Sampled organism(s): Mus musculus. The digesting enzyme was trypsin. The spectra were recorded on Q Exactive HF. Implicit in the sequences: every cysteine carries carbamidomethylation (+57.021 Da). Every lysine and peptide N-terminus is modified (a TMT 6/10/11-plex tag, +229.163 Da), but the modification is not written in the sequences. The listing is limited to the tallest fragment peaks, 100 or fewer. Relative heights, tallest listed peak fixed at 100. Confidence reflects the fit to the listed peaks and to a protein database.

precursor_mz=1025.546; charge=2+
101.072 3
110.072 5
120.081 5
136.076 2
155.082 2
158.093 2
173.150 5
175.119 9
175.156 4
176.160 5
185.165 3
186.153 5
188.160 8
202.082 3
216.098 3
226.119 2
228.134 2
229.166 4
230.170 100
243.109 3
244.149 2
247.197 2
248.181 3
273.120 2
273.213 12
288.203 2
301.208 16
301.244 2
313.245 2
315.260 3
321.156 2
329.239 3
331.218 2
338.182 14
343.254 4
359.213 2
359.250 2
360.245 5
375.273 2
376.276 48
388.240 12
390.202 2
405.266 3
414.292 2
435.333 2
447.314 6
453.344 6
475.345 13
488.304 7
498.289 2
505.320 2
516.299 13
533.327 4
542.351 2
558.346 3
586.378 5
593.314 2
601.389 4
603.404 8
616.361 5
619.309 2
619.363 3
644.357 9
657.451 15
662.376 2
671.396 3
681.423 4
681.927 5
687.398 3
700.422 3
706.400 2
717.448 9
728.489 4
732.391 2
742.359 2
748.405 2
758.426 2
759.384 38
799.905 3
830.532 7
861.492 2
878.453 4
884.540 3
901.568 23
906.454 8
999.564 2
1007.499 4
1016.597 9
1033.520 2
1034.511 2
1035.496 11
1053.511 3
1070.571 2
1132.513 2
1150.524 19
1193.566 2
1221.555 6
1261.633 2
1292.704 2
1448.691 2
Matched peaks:
376.276 → y1 +K
475.345 → y2 +V
603.404 → y3 +Q
717.448 → y4 +N
830.532 → y5 +L
901.568 → y6 +A
301.208 → b1 +A
388.240 → b2 +S
516.299 → b3 +Q
644.357 → b4 +Q
759.384 → b5 +D
906.454 → b6 +F
1035.496 → b7 +E
359.250 → y1-NH3
586.378 → y3-NH3
700.422 → y4-NH3
884.540 → y6-NH3
498.289 → b3-H2O
742.359 → b5-NH3
1132.513 → b8-NH3
273.213 → a1
360.245 → a2
488.304 → a3
616.361 → a4
878.453 → a6
1007.499 → a7
216.098 → internal SQ
228.134 → internal LN
243.109 → internal NQ
101.072 → Imm-Q
120.081 → Imm-F
230.170 → whole tag
Putative IDs: {"ASQQDFENALNQVK": "probable, 90%"}
Chemical formula: C83[13C]8H146N22[15N]2O29; Theoretical neutral mass: 2049.0897 Da; Cleavages seen: 13 of 13; Protein match: Enoyl-CoA delta isomerase 2 (Eci2, Q9WUR2); Position in protein: 36-49; Residues whose order the peaks leave open: none